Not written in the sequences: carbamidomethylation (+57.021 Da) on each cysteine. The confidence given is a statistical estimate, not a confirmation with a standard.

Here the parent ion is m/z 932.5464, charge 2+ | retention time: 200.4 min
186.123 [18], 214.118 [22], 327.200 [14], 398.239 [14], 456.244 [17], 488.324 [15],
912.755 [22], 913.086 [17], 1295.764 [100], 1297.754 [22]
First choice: NVLELPQELQIVSIIR 90%
Modifications: none | Molecular formula: C84H146N22O25 | Theoretical neutral mass: 1863.0829 Da
Explained peaks: 1295.764 = y11, 214.118 = b2, 327.200 = b3, 456.244 = b4, 186.123 = a2

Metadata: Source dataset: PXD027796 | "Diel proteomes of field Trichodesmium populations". Enzyme: trypsin. Measurements were performed with Q Exactive HF as the instrument.